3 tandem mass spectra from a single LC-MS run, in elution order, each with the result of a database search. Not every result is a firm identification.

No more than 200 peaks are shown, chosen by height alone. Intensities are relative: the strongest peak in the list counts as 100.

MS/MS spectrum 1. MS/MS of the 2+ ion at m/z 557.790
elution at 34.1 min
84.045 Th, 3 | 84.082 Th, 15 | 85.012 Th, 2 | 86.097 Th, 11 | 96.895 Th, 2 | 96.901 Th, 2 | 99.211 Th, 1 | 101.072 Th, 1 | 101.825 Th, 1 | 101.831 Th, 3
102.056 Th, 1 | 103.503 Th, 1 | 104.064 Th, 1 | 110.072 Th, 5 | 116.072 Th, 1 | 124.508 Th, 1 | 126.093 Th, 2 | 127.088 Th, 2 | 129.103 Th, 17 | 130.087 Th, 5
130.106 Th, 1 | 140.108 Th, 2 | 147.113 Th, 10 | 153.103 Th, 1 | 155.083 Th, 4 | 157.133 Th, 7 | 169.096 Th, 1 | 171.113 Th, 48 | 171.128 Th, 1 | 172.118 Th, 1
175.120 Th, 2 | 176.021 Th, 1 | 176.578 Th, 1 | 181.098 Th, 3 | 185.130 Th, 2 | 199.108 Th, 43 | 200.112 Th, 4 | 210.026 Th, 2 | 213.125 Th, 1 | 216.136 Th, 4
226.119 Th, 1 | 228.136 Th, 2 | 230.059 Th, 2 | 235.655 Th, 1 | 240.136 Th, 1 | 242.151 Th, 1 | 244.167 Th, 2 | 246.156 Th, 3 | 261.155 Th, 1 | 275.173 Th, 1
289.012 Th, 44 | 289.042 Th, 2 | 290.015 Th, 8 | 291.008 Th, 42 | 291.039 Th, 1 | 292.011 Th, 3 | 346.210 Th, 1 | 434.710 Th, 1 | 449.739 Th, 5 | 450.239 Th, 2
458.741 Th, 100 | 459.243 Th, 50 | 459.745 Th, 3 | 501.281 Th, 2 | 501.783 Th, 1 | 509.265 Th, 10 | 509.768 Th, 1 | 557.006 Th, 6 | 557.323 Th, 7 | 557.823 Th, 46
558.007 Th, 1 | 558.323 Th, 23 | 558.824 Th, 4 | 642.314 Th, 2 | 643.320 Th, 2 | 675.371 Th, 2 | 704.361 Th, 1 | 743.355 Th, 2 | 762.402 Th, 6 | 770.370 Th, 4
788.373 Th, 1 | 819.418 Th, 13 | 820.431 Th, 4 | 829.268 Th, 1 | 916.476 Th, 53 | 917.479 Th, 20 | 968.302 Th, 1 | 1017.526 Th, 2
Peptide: PTPGSSELAQK
Conf.: near certain
Close rivals: n/a
Fragment assignments: 458.741 y9++, 916.476 y9, 459.243 y9++ M+1, 171.113 a2, 199.108 b2, 917.479 y9 M+1, 129.103 y1-H2O, 84.082 immonium K-NH3, 819.418 y8, 86.097 immonium L/I, 509.265 y10++, 147.113 y1, 157.133 int. LA-CO, 762.402 y7, 130.087 y1-NH3, 449.739 y9-H2O++, 155.083 int. PG, 200.112 b2 M+1, 181.098 b2-H2O, 459.745 y9++ M+2, 84.045 immonium E-H2O, 450.239 y9-H2O++ M+1, 1017.526 y10, 675.371 y6, 185.130 int. LA, 127.088 int. PG-CO, 172.118 a2 M+1, 509.768 y10++ M+1, 275.173 y2, 102.056 immonium E, 101.072 immonium Q, 130.106 y1-H2O M+1, 346.210 y3

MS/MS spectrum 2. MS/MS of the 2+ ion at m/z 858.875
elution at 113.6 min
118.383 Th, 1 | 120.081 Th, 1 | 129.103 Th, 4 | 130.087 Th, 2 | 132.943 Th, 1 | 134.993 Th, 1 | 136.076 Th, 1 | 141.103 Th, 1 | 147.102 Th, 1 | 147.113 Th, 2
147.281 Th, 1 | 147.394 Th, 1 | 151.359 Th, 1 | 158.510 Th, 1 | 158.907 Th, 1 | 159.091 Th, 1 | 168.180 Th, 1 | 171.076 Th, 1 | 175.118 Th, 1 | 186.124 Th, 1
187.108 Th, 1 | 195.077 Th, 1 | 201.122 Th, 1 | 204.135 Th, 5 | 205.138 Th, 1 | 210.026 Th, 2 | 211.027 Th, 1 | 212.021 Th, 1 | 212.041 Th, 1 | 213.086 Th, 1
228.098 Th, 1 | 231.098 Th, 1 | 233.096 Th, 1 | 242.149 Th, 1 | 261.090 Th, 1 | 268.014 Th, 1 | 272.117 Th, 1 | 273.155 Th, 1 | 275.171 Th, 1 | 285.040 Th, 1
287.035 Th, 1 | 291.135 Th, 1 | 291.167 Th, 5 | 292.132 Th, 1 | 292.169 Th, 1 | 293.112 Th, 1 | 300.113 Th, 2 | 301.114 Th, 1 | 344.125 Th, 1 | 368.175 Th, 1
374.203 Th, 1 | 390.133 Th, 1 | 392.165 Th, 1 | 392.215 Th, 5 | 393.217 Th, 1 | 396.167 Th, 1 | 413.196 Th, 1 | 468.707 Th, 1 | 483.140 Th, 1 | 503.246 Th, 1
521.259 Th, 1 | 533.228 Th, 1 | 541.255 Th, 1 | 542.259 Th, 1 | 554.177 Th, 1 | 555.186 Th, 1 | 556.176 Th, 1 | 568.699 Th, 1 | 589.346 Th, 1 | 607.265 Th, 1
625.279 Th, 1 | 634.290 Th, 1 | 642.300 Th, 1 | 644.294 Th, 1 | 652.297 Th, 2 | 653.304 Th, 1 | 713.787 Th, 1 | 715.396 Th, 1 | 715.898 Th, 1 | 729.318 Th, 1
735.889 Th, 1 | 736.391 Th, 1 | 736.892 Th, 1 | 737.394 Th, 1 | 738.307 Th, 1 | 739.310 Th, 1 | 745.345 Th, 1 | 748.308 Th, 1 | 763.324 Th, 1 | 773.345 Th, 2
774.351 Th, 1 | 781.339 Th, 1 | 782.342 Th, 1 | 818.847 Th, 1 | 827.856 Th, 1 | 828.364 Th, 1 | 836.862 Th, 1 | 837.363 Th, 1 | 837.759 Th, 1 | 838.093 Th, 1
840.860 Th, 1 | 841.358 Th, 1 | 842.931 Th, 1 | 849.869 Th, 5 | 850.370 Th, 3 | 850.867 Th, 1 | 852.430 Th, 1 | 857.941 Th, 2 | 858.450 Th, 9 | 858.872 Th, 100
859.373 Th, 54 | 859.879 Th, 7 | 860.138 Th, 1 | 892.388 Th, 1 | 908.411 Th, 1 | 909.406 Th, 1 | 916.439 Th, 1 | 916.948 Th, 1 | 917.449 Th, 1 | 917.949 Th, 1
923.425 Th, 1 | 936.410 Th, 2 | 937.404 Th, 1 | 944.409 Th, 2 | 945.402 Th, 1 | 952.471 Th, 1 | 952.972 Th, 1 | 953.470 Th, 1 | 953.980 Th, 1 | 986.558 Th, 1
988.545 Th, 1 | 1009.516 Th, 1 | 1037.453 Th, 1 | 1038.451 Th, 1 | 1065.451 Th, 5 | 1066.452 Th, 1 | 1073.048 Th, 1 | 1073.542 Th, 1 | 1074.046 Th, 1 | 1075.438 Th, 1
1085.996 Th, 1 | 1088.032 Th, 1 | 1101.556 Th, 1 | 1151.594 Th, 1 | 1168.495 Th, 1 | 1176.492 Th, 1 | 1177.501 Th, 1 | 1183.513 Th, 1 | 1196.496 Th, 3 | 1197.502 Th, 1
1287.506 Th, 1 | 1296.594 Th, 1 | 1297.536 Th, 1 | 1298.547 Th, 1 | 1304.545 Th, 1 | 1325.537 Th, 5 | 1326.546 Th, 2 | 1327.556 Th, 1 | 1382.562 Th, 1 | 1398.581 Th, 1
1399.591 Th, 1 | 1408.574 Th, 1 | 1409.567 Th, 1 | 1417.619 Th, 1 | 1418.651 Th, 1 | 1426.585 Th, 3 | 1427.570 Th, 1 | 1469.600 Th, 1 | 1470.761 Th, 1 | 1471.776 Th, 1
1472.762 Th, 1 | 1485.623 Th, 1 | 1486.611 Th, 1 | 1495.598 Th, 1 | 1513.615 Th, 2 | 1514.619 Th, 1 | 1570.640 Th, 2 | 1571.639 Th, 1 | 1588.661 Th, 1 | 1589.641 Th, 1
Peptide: C[+39.9949]RLQTMYEMETSGK
Conf.: likely
Close rivals: n/a
Fragment assignments: 858.872 p++, 859.373 p++ M+1, 859.879 p++ M+2, 849.869 p-H2O++, 204.135 y2, 1325.537 b10, 392.215 y4, 291.167 y3, 1065.451 b8, 129.103 y1-H2O, 850.370 p-H2O++ M+1, 1196.496 b9, 1426.585 b11, 1513.615 b12, 147.113 y1, 652.297 y6, 773.345 b6, 936.410 b7, 1326.546 b10 M+1, 1570.640 b13, 130.087 y1-NH3, 944.409 y8, 300.113 b2, 186.124 y2-H2O, 1066.452 b8 M+1, 521.259 y5, 781.339 y7, 1514.619 b12 M+1, 1297.536 a10, 1197.502 b9 M+1, 1571.639 b13 M+1, 1398.581 a11, 1075.438 y9, 1176.492 y10, 541.255 b4, 1417.619 y12, 1485.623 a12, 642.300 b5, 908.411 a7, 136.076 immonium Y, 261.090 int. EM, 850.867 p-H2O++ M+2, 1037.453 a8, 533.228 b8++, 393.217 y4 M+1, 1495.598 b12-H2O, 774.351 b6 M+1, 242.149 int. LQ, 503.246 y5-H2O, 374.203 y4-H2O, 413.196 b3, 1408.574 b11-H2O, 273.155 y3-H2O, 625.279 b5-NH3, 745.345 a6, 713.787 b11++, 187.108 y2-NH3, 292.169 y3 M+1, 909.406 a7 M+1, 293.112 int. YE, 1298.547 a10 M+1, 653.304 y6 M+1, 1168.495 a9, 782.342 y7 M+1, 272.117 a2, 542.259 b4 M+1, 1399.591 a11 M+1, 1304.545 y11, 748.308 b12-H2O++, 763.324 y7-H2O, 1409.567 b11-H2O M+1, 1177.501 y10 M+1, 468.707 b7++, 213.086 int. ET-H2O, 396.167 b3-NH3, 1038.451 a8 M+1, 205.138 y2 M+1, 1327.556 b10 M+2, 634.290 y6-H2O, 301.114 b2 M+1, 233.096 int. TM, 390.133 int. EME, 231.098 int. ET

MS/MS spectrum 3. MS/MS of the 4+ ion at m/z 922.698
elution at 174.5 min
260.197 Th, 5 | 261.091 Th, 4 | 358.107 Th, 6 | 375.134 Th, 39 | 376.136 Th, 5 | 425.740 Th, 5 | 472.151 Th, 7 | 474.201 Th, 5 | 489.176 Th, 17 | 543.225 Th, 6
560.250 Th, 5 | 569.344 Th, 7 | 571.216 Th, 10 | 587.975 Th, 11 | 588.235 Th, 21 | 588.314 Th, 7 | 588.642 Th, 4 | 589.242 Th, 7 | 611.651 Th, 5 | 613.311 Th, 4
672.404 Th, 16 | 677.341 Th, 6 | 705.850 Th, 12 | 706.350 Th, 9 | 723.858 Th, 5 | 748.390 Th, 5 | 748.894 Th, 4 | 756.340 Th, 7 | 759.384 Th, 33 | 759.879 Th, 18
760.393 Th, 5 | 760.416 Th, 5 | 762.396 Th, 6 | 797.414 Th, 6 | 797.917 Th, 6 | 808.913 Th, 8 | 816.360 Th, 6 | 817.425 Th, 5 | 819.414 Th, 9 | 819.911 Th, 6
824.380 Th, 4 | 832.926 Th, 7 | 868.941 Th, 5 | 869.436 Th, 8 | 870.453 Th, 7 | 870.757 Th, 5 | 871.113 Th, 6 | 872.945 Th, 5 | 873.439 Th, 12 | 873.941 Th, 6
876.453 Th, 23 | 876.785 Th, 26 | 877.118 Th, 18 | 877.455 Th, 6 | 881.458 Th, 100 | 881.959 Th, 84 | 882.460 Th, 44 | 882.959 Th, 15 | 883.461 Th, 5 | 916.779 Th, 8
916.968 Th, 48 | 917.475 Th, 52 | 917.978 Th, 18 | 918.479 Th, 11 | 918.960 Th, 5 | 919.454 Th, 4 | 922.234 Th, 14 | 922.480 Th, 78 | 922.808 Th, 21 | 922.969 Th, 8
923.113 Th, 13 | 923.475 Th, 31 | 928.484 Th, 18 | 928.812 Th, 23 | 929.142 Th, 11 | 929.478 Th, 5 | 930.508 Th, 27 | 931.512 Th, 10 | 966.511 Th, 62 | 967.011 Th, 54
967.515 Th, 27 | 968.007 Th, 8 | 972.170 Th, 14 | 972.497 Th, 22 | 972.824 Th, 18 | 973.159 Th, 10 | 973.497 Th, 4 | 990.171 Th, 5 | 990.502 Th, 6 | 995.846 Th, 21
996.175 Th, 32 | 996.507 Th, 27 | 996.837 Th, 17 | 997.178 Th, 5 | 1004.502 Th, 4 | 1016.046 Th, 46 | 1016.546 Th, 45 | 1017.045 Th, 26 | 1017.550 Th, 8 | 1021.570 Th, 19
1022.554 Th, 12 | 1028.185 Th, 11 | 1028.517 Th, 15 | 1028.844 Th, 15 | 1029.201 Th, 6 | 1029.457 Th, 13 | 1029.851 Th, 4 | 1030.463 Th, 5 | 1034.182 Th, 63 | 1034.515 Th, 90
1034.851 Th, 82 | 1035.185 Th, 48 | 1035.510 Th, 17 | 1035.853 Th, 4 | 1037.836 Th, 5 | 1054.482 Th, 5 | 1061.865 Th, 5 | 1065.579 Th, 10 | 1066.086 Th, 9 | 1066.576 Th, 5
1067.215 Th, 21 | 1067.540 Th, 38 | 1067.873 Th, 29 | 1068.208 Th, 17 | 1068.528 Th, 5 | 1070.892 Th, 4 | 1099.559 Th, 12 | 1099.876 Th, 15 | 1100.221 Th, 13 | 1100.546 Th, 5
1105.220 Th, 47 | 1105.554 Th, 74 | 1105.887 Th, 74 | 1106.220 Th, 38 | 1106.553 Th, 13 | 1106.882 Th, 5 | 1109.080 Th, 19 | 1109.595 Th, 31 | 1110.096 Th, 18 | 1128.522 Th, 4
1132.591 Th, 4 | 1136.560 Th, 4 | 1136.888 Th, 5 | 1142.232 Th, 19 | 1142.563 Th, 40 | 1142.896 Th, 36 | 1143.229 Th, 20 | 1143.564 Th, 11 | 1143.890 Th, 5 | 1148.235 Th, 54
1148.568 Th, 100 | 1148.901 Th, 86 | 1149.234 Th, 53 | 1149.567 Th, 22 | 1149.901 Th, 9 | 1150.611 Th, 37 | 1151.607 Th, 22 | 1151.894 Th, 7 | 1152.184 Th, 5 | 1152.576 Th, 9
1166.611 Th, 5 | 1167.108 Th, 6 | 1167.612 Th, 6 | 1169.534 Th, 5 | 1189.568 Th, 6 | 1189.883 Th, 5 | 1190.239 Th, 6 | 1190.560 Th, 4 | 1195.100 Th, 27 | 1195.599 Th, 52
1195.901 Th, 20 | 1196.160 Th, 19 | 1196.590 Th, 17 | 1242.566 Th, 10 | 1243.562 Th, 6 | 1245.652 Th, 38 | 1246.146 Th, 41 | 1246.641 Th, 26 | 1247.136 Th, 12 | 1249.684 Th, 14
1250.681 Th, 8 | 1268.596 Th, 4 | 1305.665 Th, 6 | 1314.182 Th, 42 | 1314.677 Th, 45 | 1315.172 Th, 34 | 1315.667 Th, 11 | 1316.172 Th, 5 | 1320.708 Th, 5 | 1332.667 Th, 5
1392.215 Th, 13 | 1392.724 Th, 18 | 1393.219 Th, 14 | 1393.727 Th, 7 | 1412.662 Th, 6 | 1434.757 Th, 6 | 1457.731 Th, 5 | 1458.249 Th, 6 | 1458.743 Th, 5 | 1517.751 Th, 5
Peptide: no peptide assigned

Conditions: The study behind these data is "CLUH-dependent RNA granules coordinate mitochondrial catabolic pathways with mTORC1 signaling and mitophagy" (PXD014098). The biological source of the sample is Mus musculus. Sample conditions: material: primary hepatocytes; genotype: liver-specific Cluh knockout. Peptides were produced with trypsin as the protease. Fragment spectra were generated by HCD and measured on Q Exactive.